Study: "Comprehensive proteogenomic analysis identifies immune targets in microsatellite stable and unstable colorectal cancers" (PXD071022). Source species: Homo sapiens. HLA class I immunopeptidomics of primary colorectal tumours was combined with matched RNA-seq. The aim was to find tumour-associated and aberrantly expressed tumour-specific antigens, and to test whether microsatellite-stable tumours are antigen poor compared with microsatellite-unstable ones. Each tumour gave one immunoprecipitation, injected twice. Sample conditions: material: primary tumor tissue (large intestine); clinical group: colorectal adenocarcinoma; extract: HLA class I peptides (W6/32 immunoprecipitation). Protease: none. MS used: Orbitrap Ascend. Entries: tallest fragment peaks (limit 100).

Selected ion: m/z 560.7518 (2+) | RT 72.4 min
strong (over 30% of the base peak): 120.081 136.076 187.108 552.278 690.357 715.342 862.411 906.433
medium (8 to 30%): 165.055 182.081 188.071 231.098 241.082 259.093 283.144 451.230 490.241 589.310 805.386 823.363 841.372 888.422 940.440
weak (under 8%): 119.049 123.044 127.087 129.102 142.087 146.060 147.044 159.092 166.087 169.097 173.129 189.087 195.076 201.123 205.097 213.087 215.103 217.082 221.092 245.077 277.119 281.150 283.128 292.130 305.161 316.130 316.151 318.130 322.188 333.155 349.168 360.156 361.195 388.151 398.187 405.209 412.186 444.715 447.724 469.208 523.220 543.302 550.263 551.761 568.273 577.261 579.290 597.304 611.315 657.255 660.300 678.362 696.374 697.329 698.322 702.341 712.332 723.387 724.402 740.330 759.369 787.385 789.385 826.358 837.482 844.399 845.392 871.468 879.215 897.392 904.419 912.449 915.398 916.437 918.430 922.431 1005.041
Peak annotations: imm. F at 120.081, imm. Y at 136.076, y(1) at 166.087, a(2) at 231.098, b(2)-H2O at 241.082, b(2) at 259.093, y(2)-NH3 at 305.161, y(2) at 322.188, y(5)-H2O²⁺ at 349.168, b(3)-H2O at 388.151, FYT internal at 412.186, y(3) at 451.230, b(7)-H2O²⁺ at 469.208, YTER internal at 550.263, y(4) at 552.278, y(5)-H2O at 697.329, y(5)-NH3 at 698.322, y(5) at 715.342, y(6)-H2O at 844.399, y(6)-NH3 at 845.392, y(6) at 862.411
Call: EEFYTERF, firm
Modifications: none
Chemical formula: C52H69N11O17
Precursor error: +1.6 ppm
Intensity explained: 36%
Protein: Dedicator of cytokinesis protein 6 (DOCK6, Q96HP0)
Protein positions: 1787-1794
Measured neutral mass: 1119.489 Da
Residues whose order the peaks leave open: none
Another precursor seems to contribute: DEKGFYTVY/2 at m/z 561.26, with y(1) at 182.081, b(2) at 245.077, y(2) at 281.150, b(5) at 577.261, b(6) at 740.330, b(7) at 841.372, b(8) at 940.440